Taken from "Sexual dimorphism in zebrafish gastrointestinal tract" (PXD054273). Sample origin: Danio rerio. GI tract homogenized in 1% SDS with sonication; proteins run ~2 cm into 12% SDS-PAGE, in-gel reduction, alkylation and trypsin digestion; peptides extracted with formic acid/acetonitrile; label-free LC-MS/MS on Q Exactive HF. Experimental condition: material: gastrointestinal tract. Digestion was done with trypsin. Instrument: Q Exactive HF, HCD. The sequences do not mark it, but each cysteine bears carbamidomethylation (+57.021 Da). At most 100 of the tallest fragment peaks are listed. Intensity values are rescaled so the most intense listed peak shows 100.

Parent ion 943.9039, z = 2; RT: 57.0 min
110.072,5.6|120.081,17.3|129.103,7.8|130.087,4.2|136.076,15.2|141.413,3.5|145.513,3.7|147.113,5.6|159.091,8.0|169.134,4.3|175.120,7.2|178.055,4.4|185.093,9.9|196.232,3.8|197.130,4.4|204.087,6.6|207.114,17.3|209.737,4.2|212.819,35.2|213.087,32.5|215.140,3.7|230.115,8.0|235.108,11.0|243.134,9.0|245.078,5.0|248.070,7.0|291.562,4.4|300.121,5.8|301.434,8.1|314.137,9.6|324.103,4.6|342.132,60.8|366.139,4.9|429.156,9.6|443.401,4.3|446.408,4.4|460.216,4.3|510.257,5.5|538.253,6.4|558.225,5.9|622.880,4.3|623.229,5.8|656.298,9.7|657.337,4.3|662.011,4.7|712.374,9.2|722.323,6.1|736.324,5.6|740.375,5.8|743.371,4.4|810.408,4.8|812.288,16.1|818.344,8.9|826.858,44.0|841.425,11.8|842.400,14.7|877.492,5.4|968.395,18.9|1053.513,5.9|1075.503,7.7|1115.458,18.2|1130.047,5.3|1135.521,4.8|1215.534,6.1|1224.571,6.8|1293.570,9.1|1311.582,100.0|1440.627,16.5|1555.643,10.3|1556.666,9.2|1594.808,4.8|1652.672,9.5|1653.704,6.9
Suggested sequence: FSPDEPVFRPDGNSCY (probable)
Formula: C83H115N21O28S
Intensity explained: 62%
Organism: Danio rerio
Measured neutral mass: 1885.793 Da
Peptide ends: one end was not made by the enzyme
Order not fixed by the main ion series: F1-S2, P6-V7, P10-Y16
Ions assigned: 1311.582 (y11), 342.132 (internal PDE), 826.858 (y14++), 213.087 (internal PD), 968.395 (y8), 1115.458 (y9), 207.114 (a2), 120.081 (imm. F), 1440.627 (y12), 812.288 (y7), 136.076 (imm. Y), 235.108 (b2), 1555.643 (y13), 185.093 (internal SP), 656.298 (y11++), 1652.672 (y14), 712.374 (internal PVFRPD), 1293.570 (y11-H2O), 818.344 (y14-NH3++), 1075.503 (b9), 248.070 (internal SC), 538.253 (b9++), 558.225 (y9++), 300.121 (internal SPD), 245.078 (internal DE), 324.103 (y2-H2O), 197.130 (internal PV), 169.134 (internal PV-CO)